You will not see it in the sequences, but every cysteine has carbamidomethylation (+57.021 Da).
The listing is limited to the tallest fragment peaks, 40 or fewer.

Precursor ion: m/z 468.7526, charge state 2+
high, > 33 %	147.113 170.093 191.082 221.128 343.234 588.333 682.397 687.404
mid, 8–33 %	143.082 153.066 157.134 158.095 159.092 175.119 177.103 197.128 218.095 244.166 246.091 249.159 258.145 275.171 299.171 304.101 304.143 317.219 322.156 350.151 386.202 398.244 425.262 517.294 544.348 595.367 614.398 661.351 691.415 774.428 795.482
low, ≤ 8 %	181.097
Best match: NMFVQAVK
ID confidence: fairly high, 95%
Monoisotopic mass: 935.4899 Da; Precursor mass error: +0.8 ppm; Intensity explained: 17%; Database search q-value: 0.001; From protein: DIAPH1 protein (A0ABI0P1R2); Species: Bos taurus; Observed mass: 935.491 Da; Order taken from the database: N1-M2, V4-Q5, A6-V7
Peak annotations: y(1) at 147.11 | y(6) at 691.42 | a(2) at 218.10 | y(5) at 544.35 | b(2) at 246.09 | y(3) at 317.22
Probable second peptide in the scan: AALSGLLHR [z=2] - b(2) at 143.08 | y(1) at 175.12 | y(3) at 425.26 | y(5) at 595.37 | y(6) at 682.40 | y(7) at 795.48

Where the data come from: The biological material was derived from Bos taurus. Experimental condition: material: anterior pituitary; treatment: high plane of nutrition; time: 21 weeks of age. Proteins were proteolysed with trypsin. Instrument: Q Exactive HF (fragmentation by HCD).